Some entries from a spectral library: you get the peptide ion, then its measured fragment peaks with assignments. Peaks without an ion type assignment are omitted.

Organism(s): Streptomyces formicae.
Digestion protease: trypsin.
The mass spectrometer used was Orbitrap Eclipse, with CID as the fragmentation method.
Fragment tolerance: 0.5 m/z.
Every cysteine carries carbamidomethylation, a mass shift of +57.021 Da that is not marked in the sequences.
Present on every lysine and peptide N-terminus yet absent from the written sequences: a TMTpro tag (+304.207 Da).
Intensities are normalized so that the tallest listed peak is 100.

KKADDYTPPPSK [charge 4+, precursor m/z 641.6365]
(366.8 32) (y4++); (415.3 91) (y5++); (451.3 4) (y1+); (538.5 8) (y2+); (579.2 86) (b7+++)
(635.4 23) (y3+); (636.4 5) (y3+ 13C); (732.5 26) (y4+); (733.5 10) (y4+ 13C); (829.6 21) (y5+)
(830.5 8) (y5+ 13C); (859.0 19) (b7-H2O++); (868.0 100) (b7++)
Match probability: 99%

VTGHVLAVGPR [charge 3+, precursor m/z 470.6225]
(329.2 12) (y3+); (350.2 100) (b4++); (399.7 77) (b5++); (410.2 5) (y4-H2O+); (428.2 22) (y4+)
(429.3 5) (y4+ 13C); (456.3 33) (b6++); (491.9 33) (b7++); (499.3 37) (y5+); (500.2 8) (y5+ 13C)
(541.3 9) (b8++); (562.4 14) (b3+); (612.4 66) (y6+); (613.4 16) (y6+ 13C); (671.4 54) (a4+)
(699.4 10) (b4+); (711.5 24) (y7+); (712.4 7) (y7+ 13C)
Match probability: 99%